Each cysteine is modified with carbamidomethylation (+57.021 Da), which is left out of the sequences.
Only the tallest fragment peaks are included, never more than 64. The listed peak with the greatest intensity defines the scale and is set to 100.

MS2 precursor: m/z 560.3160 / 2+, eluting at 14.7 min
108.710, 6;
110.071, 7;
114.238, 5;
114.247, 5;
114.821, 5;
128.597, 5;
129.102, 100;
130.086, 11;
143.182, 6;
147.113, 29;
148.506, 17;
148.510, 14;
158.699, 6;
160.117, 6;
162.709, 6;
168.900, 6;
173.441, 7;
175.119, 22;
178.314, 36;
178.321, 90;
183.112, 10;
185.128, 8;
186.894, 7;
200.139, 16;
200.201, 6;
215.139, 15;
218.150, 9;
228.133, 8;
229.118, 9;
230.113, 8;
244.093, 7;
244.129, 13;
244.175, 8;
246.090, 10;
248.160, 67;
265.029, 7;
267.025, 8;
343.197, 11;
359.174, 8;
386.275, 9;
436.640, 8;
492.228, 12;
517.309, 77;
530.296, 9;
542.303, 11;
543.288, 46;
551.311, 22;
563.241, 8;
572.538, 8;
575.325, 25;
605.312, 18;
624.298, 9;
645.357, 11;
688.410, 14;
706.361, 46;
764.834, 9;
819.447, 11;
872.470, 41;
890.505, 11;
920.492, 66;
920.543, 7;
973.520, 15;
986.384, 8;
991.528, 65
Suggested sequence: KATITLEDTK (0.99)
Modified residues: none
Mass error: -0.8 ppm
Share of listed intensity explained: 44%
Neutral mass: 1118.617 Da
Annotation:
  147.113 y1
  248.160 y2
  492.228 y4
  605.312 y5
  706.361 y6
  819.447 y7
  920.492 y8
  991.528 y9
  200.139 b2
  872.470 b8
  973.520 b9
  129.102 y1-H2O
  130.086 y1-NH3
  183.112 b2-NH3
  551.311 parent-H2O²⁺

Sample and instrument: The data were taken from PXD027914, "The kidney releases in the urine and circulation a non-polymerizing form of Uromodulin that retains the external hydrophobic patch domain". Immunoprecipitation with anti-THP+EHP antibody; urea denaturation, TCEP reduction, chloroacetamide alkylation, PNGase F deglycosylation, trypsin/LysC or chymotrypsin digestion, C18 cleanup; Orbitrap Fusion Lumos (CID or EThcD) or Exploris 480 with FAIMS. Experimental condition: organism: Homo sapiens; method: Orbitrap Fusion Lumos, trypsin digest, EThcD. Protease used: trypsin. For these spectra the fragmentation method was HCD.